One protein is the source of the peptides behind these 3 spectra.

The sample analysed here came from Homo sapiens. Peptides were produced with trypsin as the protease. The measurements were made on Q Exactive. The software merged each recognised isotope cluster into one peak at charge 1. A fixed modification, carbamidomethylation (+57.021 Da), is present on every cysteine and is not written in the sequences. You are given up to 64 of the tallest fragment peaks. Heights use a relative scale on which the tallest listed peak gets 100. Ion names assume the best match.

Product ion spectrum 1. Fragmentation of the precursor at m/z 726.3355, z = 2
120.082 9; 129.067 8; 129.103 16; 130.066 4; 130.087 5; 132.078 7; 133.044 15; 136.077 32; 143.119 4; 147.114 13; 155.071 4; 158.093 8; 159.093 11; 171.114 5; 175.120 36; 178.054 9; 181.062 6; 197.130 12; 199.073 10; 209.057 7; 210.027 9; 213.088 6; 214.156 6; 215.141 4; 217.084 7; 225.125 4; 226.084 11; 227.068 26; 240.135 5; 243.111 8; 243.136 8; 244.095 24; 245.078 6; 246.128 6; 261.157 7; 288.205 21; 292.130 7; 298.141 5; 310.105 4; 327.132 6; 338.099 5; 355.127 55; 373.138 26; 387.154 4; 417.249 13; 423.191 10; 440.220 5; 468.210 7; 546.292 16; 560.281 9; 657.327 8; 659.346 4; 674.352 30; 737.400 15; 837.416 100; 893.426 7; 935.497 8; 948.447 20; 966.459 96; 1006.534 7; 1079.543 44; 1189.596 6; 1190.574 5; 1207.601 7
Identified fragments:
ion	m/z
imm Y	136.077
y1-NH3	158.093
y1	175.120
internal LE-CO	215.141
a2	217.084
internal LE-H2O	225.125
b2-H2O	227.068
internal LE	243.136
internal DQ	244.095
b2	245.078
y2	288.205
internal YQ	292.130
b3-H2O	355.127
b3	373.138
internal QEE	387.154
y3	417.249
b4-H2O	468.210
y4	546.292
y5-NH3	657.327
y5	674.352
y6	837.416
y7-H2O	948.447
y7	966.459
y8	1079.543
y9-H2O	1189.596
y9-NH3	1190.574
y9	1207.601
Likeliest peptide: EDQLEYQEELR - 0.99

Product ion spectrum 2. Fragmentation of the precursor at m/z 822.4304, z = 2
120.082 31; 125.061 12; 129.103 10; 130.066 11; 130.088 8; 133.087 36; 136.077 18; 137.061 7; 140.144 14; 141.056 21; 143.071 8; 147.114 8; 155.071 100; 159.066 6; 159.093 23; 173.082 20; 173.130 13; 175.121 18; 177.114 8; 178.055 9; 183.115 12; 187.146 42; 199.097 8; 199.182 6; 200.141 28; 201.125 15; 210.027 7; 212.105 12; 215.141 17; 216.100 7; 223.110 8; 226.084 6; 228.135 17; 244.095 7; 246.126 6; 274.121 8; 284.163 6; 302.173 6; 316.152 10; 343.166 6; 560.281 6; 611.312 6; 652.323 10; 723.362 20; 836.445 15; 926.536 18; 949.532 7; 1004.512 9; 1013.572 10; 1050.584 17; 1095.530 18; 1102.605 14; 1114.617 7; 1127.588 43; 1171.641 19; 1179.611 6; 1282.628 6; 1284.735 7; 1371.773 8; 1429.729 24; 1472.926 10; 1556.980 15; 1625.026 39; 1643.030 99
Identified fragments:
ion	m/z
imm Y	136.077
imm W	159.093
y1	175.121
a2	187.146
b2	215.141
b3-H2O	284.163
b3	302.173
y4	652.323
y5	723.362
y6	836.445
y7	949.532
y8	1050.584
y9	1179.611
y11	1429.729
Likeliest peptide: TISYETLIAYWQR - 0.90

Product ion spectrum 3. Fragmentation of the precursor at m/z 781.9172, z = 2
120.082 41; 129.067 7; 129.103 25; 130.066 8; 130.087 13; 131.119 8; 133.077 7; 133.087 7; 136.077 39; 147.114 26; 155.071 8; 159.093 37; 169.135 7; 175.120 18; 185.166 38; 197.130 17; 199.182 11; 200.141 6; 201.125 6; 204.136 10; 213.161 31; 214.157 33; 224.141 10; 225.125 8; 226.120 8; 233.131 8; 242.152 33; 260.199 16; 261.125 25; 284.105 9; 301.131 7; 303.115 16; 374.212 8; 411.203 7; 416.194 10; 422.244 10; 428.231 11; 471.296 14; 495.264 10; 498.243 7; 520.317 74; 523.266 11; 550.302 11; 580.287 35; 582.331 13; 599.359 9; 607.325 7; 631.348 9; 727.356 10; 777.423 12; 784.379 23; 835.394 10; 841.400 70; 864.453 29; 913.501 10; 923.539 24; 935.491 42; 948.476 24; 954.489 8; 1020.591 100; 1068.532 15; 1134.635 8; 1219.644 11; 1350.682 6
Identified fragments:
ion	m/z
y1-H2O	129.103
y1-NH3	130.087
imm Y	136.077
y1	147.114
a2	185.166
b2	213.161
y2	260.199
internal MGN	303.115
internal PYI	374.212
b5-NH3	498.243
y4	520.317
y5-H2O	631.348
y7	777.423
y8	864.453
y9	935.491
y12	1219.644
y13	1350.682
Likeliest peptide: VLMGNIASGAEPYIK - 0.99

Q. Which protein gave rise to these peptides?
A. Dedicator of cytokinesis protein 10 (DOCK10, Q96BY6).